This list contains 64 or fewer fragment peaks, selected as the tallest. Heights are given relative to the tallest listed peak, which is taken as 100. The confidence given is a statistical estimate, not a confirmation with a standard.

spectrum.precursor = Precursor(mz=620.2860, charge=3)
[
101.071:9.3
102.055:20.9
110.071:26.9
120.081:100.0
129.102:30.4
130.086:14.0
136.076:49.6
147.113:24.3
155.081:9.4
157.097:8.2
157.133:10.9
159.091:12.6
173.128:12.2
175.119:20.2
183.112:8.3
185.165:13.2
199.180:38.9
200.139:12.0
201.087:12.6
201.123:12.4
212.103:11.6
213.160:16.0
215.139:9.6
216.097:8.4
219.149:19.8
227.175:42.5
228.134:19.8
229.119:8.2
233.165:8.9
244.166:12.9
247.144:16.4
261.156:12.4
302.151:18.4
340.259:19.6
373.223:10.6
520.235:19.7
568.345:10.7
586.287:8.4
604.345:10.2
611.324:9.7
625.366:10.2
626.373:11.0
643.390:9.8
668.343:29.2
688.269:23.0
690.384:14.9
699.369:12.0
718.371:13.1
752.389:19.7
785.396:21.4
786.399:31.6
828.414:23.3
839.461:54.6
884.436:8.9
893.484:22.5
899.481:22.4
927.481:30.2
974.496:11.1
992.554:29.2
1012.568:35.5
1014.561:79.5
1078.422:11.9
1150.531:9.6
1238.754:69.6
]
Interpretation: HQSGDYFENIGGM[+15.9949]LFK (90%)
Theoretical neutral mass: 1857.8356 Da
Backbone bonds with an ion: 5 of 15
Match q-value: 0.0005
Fragment ions: 147.11 -> y1, 611.32 -> y5, 668.34 -> y6, 688.27 -> b6, 1078.42 -> b9, 129.10 -> y1-H2O, 130.09 -> y1-NH3, 604.35 -> y6-CH4SO, 228.13 -> IGG internal, 101.07 -> imm. Q, 102.06 -> imm. E, 110.07 -> imm. H, 120.08 -> imm. F, 136.08 -> imm. Y

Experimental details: The sample was sourced from Nicotiana benthamiana. The study isolates plant Cajal bodies from Nicotiana benthamiana leaves by fluorescence-activated nuclei and particle sorting of coilin-GFP-labelled particles and profiles them by label-free proteomics against nuclear input and negative-control samples. TurboID proximity labelling with Cajal body proteins as baits, against free TurboID, complements the isolated proteome. The deposited runs are search-engine peak list partitions, each pooling spectra from all samples of one experiment. Recorded for this sample: material: leaf nuclear fractions and isolated Cajal bodies; extract: fluorescence-activated sorted nuclei and particles, crosslink reversed; method: label-free, Orbitrap Exploris 480, top20 HCD; pooled peak list. Proteins were cut into peptides with trypsin. The software merged each recognised isotope cluster into one peak at charge 1.